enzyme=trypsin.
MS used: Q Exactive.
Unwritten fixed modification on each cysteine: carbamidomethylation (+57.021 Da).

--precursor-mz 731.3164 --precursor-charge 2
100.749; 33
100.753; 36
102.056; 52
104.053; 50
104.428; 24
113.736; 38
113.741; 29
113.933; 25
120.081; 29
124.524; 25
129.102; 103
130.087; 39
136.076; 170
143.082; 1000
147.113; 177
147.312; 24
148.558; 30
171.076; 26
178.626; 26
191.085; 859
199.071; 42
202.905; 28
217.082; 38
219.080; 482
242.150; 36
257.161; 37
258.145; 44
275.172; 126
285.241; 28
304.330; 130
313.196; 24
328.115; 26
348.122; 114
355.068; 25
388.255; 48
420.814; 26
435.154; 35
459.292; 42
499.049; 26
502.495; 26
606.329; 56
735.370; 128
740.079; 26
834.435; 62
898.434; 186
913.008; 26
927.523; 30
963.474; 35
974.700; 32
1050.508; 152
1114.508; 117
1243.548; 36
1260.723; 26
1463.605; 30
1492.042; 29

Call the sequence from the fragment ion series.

The 2+ precursor ion, m/z 731.3164, has neutral mass 1460.618 Da.

The y ions, taken from the C-terminus, build up from water plus a proton (19.018):
y1 147.113: +128.095 = K
y2 275.172: +128.059 = Q
y3 388.255: +113.083 = L/I
y4 459.292: +71.037 = A
y5 606.329: +147.037 = M(+15.99)
y6 735.370: +129.041 = E
y7 898.434: +163.064 = Y
y9 1114.508: +216.074 = tentatively D + T, or E + S, order unknown
y10 1243.548: +129.040 = E
Remainder from the last y ion to MH+: 218.08 = tentatively A + M(+15.99), or M + S, order unknown

b ladder, starting at 1.007 for a proton, read from the N-terminus:
b2 219.080: +218.073 = tentatively A + M(+15.99), or M + S, order unknown
b3 348.122: +129.042 = E
b4 435.154: +87.032 = S

The complement of y 898.434 lies 129.04 from b 435.154: E

From these steps alone: (218.073 Da)ESEYEM[+15.9949]ALQK. Any L could be I.

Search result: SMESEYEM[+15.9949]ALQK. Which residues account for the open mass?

218.073 Da is SM, whose residues add up to 218.073.
Its calculated mass is 1460.616 Da, and the precursor gives 1460.618.

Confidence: 99%
Explained peaks: 102.056 imm. E, 104.053 imm. M, 129.102 y1-H2O, 130.087 y1-NH3, 136.076 imm. Y, 147.113 y1, 191.085 a2, 199.071 internal-ES-H2O, 217.082 internal-ES, 219.080 b2, 242.150 internal-LQ, 257.161 y2-H2O, 258.145 y2-NH3, 275.172 y2, 348.122 b3, 388.255 y3, 435.154 b4, 459.292 y4, 606.329 y5, 735.370 y6, 834.435 y7-CH4SO, 898.434 y7, 963.474 y8-CH4SO, 1050.508 y9-CH4SO, 1114.508 y9, 1243.548 y10